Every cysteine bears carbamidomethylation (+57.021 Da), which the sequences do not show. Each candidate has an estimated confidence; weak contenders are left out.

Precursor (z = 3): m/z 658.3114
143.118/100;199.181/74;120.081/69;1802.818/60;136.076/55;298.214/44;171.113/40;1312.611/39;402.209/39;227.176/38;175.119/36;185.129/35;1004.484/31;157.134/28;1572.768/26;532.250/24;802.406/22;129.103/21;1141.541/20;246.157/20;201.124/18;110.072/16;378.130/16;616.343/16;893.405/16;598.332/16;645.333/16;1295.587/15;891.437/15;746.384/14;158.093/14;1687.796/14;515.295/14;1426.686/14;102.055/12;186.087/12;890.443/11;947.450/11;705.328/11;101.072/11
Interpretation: AVDDFLGNHNYEYIFR (firm, 99%)
PTMs: none
Chemical formula: C91H125N23O27
Theoretical neutral mass: 1971.9115 Da
Precursor error: +0.4 ppm
Intensity explained: 55%
Bond coverage: 9 of 15
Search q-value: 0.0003
Protein's organism: Trypanosoma brucei
Neutral mass: 1971.912 Da
Residues whose order the peaks leave open: A1-V2, F5-L6, G7-N8, Y11-E12, Y13-F15
Peak labels: 102.055 is Imm-E; 110.072 is Imm-H; 120.081 is Imm-F; 136.076 is Imm-Y; 143.118 is a(2); 158.093 is y(1)-NH3; 171.113 is b(2); 175.119 is y(1); 378.130 is internal-DDF; 598.332 is y(4); 890.443 is y(6); 893.405 is y(14)-NH3 2+; 1004.484 is y(7); 1141.541 is y(8); 1295.587 is y(10)-NH3; 1312.611 is y(10); 1572.768 is y(12); 1687.796 is y(13); 1802.818 is y(14)

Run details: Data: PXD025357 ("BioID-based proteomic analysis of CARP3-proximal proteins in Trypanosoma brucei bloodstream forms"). The sample was taken from Trypanosoma brucei. The sample: material: cells; time: bloodstream form. The sample was digested using trypsin. MS used: Q Exactive. Where isotope peaks gave a fragment's charge, it was converted to its singly charged m/z.